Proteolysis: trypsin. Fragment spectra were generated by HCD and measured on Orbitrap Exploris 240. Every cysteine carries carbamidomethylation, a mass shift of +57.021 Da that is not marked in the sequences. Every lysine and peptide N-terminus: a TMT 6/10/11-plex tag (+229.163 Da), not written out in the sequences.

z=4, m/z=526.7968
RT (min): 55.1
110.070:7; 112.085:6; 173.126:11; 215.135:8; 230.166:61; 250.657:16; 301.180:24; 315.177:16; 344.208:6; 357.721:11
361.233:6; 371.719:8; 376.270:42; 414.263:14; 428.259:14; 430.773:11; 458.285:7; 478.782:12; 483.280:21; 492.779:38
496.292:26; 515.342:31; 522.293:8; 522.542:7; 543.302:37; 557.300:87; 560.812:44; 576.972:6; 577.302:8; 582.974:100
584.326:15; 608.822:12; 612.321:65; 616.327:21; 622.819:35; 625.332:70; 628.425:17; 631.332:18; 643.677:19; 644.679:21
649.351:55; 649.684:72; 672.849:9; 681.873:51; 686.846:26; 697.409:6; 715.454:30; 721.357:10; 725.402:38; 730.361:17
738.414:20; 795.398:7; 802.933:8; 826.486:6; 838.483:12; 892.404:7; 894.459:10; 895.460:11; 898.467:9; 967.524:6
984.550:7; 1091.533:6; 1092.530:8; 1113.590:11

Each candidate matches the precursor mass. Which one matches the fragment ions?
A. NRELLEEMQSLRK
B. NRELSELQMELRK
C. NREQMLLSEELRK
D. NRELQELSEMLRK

(A)
How many b and y ions does each candidate match? 21 for A, 10 for B, 8 for C and 10 for D.

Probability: 0.99
Fragment assignments:
557.300 b7 2+
625.332 y8 2+
612.321 b3-NH3
230.166 intact tag
681.873 y9 2+
560.812 y7 2+
376.270 y1
725.402 b4-NH3
492.779 b6 2+
622.819 b8 2+
515.342 y2-NH3
715.454 y4-NH3
496.292 y6 2+
686.846 b9 2+
483.280 b2-NH3
616.327 y8-H2O 2+
738.414 y10 2+
628.425 y3-NH3
730.361 b10 2+
250.657 b2 2+
315.177 b3 2+
428.259 b5 2+
838.483 b5-NH3
1113.590 b7
430.773 y5 2+
721.357 b10-H2O 2+
802.933 y11 2+
577.302 b12 3+ 13C
522.293 parent-H2O 4+
371.719 b4 2+
522.542 parent-NH3 4+
984.550 b6
576.972 b12 3+
967.524 b6-NH3
112.085 Imm-R-NH3
344.208 b1